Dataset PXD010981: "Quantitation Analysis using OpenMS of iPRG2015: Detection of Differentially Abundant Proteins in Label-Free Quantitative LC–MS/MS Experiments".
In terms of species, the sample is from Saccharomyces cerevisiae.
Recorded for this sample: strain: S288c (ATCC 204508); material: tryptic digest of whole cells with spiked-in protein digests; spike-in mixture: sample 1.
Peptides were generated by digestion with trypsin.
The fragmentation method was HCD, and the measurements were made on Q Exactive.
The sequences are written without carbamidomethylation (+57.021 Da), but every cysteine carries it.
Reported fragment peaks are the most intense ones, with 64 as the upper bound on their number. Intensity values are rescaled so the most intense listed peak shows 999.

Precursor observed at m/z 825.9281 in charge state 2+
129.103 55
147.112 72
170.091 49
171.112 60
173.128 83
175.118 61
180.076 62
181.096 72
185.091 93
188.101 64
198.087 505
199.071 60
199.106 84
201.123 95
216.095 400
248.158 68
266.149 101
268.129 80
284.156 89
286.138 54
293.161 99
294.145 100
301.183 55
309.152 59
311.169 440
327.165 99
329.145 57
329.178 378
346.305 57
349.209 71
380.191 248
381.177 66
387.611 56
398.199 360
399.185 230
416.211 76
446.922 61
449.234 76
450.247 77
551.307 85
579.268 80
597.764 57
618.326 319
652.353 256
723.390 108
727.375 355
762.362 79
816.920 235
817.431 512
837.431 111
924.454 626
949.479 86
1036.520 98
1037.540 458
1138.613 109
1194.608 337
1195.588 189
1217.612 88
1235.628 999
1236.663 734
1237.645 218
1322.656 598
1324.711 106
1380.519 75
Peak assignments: 147.112 -> y1 +K, 248.158 -> y2 +T, 349.209 -> y3 +T, 450.247 -> y4 +T, 551.307 -> y5 +T, 652.353 -> y6 +T, 723.390 -> y7 +A, 837.431 -> y8 +N, 924.454 -> y9 +S, 1037.540 -> y10 +L, 1138.613 -> y11 +T, 1235.628 -> y12 +P, 618.326 -> y12^2, 1322.656 -> y13 +S, 216.095 -> b2 +QS, 329.178 -> b3 +I, 416.211 -> b4 +S, 129.103 -> y1-H2O, 1217.612 -> y12-H2O, 198.087 -> b2-H2O, 199.071 -> b2-NH3, 311.169 -> b3-H2O, 398.199 -> b4-H2O, 399.185 -> b4-NH3, 188.101 -> a2, 301.183 -> a3, 816.920 -> precursor-H2O^2, 817.431 -> precursor-NH3^2, 171.112 -> internal PT-CO, 173.128 -> internal SI-CO, 181.096 -> internal PT-H2O, 185.091 -> internal SP, 199.106 -> internal PT, 201.123 -> internal SI, 268.129 -> internal SPT-H2O, 286.138 -> internal SPT
Match: QSISPTLSNATTTTTK (prob. 99%)
PTMs: none; Formula: C68H119N19O28; Share of listed intensity explained: 68%; Bond coverage: 14 of 15; Protein: Phosphopantothenoylcysteine decarboxylase subunit SIS2 (SIS2, P36024)